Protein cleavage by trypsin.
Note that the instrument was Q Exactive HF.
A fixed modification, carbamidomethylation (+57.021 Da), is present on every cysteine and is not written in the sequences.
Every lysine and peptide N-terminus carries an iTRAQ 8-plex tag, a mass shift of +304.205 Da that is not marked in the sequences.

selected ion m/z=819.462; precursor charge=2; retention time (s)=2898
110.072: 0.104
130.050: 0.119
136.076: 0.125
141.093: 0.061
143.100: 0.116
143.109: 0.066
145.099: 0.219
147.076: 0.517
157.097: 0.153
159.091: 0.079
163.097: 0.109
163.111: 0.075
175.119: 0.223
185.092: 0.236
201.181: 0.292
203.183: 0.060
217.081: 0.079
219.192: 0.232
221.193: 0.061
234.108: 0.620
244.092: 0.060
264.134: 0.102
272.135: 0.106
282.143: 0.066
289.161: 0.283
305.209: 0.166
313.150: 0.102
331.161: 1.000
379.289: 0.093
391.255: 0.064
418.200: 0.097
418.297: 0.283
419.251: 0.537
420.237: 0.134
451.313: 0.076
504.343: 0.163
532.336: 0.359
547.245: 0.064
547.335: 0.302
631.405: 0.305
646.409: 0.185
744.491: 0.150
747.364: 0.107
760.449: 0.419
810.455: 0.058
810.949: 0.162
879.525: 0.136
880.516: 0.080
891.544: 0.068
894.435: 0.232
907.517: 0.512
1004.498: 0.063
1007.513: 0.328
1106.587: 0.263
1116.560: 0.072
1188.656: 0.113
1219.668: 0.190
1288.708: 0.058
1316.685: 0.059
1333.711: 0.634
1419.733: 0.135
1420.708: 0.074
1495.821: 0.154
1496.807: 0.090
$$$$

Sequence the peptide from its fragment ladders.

The precursor's neutral mass is 1636.909 Da, given m/z 819.462 and charge 2+.

y-ion series, C-terminus onward, starting at 19.018 (water plus a proton):
y1 175.119: +156.101 = R
y2 289.161: +114.042 = N
y3 418.200: +129.039 = E
y4 547.245: +129.045 = E
y6 747.364: +200.119 = a gap that may be L/I + S, or T + V (this step gives no order)
y7 894.435: +147.071 = F
y8 1007.513: +113.078 = L/I
y9 1106.587: +99.074 = V
y10 1219.668: +113.081 = L/I
Last y ion to whole peptide (MH+): 418.25 = N with the terminal +304.21

From the N-terminus, the b series, with one proton (1.007) as its origin:
b1 419.251: +418.244 = N with the terminal +304.21
b2 532.336: +113.085 = L/I
b3 631.405: +99.069 = V
b4 744.491: +113.086 = L/I
b5 891.544: +147.053 = F

So far the sequence reads NLVLF<200.119>EENR, with masses in place of the unread parts. I and L are not distinguished.

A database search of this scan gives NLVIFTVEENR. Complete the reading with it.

200.119: TV, 200.116 by calculation
Calculated mass 1636.909 Da; observed 1636.909 Da.

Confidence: 0.99
Peak labels: 419.251 = b1, 532.336 = b2, 1007.513 = y8, 631.405 = b3, 289.161 = y2, 1106.587 = y9, 894.435 = y7, 175.119 = y1, 1219.668 = y10, 504.343 = a2, 810.949 = parent-NH3++, 744.491 = b4, 747.364 = y6, 272.135 = y2-NH3, 418.200 = y3, 891.544 = b5, 547.245 = y4, 391.255 = a1, 810.455 = parent-H2O++